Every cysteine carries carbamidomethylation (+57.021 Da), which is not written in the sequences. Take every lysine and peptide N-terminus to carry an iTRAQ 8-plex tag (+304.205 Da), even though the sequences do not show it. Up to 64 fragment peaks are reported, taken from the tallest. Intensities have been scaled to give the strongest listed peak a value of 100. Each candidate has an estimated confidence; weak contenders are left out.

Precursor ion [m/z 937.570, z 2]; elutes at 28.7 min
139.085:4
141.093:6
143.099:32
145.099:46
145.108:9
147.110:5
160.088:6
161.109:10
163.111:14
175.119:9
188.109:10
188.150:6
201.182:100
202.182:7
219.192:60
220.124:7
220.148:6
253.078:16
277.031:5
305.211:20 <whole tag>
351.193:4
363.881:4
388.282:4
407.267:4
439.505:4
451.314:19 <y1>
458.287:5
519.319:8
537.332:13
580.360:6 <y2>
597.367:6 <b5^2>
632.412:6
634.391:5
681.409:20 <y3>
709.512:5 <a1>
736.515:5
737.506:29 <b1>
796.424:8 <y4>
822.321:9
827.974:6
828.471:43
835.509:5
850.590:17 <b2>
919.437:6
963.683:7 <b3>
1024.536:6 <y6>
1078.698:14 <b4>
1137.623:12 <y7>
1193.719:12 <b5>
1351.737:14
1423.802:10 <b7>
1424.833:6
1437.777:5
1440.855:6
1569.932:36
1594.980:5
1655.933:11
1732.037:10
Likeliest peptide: KILDDTEK (0.99)
Elemental formula: C62[13C]21H144N19[15N]3O25
Monoisotopic mass: 1873.1289 Da
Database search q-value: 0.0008
Order taken from the database: none

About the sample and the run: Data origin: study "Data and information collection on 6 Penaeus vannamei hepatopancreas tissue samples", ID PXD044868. The sample originates from Penaeus vannamei. Sample conditions: material: hepatopancreas; treatment: white spot syndrome virus infection; time: 12 h post infection. Digestion: trypsin. Acquisition instrument: Q Exactive HF.